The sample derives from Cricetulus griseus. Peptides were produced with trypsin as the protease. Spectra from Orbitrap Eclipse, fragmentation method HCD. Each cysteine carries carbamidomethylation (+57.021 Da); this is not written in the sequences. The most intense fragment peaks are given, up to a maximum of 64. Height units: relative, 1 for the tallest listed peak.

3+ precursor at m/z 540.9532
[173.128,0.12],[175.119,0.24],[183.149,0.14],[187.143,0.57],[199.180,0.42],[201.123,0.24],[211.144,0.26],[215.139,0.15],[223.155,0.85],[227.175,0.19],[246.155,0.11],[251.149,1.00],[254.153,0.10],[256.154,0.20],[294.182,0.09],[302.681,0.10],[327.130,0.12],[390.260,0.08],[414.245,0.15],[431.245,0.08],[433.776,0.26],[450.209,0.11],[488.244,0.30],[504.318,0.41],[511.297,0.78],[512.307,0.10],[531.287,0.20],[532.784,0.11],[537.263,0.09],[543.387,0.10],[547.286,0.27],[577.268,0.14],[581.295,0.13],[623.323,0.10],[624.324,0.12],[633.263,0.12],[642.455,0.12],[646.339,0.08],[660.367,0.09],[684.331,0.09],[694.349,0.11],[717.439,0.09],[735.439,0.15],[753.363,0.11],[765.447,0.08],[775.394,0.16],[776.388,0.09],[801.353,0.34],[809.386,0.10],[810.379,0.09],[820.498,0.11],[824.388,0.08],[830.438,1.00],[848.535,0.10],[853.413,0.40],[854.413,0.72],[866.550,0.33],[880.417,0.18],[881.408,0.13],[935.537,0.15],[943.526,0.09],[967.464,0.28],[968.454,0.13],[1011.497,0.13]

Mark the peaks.
| m/z | ion |
|---|---|
| 511.30 | y5 |
| 801.35 | b7 |
| 175.12 | y1 |
| 256.15 | y5++ |
| 414.25 | y4 |
| 1011.50 | b9 |
| 633.26 | b5 |
| 246.16 | y2 |
| 820.50 | y8 |

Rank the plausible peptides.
{"M[+15.9949]REEAPAPLVPPAAR": 0.99}
Looks chimeric with: HLPNDPLFK/2 at m/z 540.79, with b2 251.15, y2 294.18, y4 504.32, b5 577.27, y7 830.44, y8 943.53